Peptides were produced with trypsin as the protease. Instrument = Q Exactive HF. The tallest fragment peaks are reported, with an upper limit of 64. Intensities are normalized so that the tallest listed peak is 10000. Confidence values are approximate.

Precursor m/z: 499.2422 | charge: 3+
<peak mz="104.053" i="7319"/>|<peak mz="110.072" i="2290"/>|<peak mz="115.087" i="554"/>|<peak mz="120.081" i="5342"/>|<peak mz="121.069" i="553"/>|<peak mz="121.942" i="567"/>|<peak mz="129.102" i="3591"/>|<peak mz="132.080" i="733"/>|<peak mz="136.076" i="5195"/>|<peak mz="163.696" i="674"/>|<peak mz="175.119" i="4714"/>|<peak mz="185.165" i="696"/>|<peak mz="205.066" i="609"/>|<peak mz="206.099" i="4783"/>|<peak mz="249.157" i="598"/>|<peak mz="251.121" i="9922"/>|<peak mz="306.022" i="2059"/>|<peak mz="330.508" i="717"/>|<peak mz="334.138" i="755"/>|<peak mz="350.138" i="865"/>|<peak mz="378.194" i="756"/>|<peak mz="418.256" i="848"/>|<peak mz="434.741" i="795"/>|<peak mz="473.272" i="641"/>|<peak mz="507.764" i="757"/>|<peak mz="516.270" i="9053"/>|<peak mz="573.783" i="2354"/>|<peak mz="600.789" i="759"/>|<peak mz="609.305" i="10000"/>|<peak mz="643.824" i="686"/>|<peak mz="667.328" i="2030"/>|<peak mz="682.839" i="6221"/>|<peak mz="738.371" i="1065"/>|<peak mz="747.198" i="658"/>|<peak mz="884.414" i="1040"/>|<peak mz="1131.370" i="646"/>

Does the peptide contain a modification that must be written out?
No reportable modification.

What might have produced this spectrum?
MFADYLAHESRR
Confidence: 0.99

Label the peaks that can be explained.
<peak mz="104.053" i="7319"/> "immonium M"|<peak mz="110.072" i="2290"/> "immonium H"|<peak mz="115.087" i="554"/> "n/a"|<peak mz="120.081" i="5342"/> "immonium F"|<peak mz="121.069" i="553"/> "n/a"|<peak mz="121.942" i="567"/> "n/a"|<peak mz="129.102" i="3591"/> "n/a"|<peak mz="132.080" i="733"/> "n/a"|<peak mz="136.076" i="5195"/> "immonium Y"|<peak mz="163.696" i="674"/> "n/a"|<peak mz="175.119" i="4714"/> "y1"|<peak mz="185.165" i="696"/> "n/a"|<peak mz="205.066" i="609"/> "n/a"|<peak mz="206.099" i="4783"/> "n/a"|<peak mz="249.157" i="598"/> "n/a"|<peak mz="251.121" i="9922"/> "a2"|<peak mz="306.022" i="2059"/> "n/a"|<peak mz="330.508" i="717"/> "n/a"|<peak mz="334.138" i="755"/> "int. FAD"|<peak mz="350.138" i="865"/> "int. ADY"|<peak mz="378.194" i="756"/> "y6^2"|<peak mz="418.256" i="848"/> "y3"|<peak mz="434.741" i="795"/> "y7^2"|<peak mz="473.272" i="641"/> "n/a"|<peak mz="507.764" i="757"/> "y8-NH3^2"|<peak mz="516.270" i="9053"/> "y8^2"|<peak mz="573.783" i="2354"/> "y9^2"|<peak mz="600.789" i="759"/> "y10-NH3^2"|<peak mz="609.305" i="10000"/> "y10^2"|<peak mz="643.824" i="686"/> "n/a"|<peak mz="667.328" i="2030"/> "y5-NH3"|<peak mz="682.839" i="6221"/> "y11^2"|<peak mz="738.371" i="1065"/> "y6-NH3"|<peak mz="747.198" i="658"/> "n/a"|<peak mz="884.414" i="1040"/> "n/a"|<peak mz="1131.370" i="646"/> "n/a"

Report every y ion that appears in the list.
y1, y3, y6, y7, y8, y9, y10 and y11.

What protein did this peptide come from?
Coatomer subunit epsilon (COPE, O14579), residues 86 to 97.

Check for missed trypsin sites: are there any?
Number missed: 1, directly after R11.

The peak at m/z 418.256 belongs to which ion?
The signal at m/z 418.256 is annotated y3: the last 3 residues (SRR), charge 1+.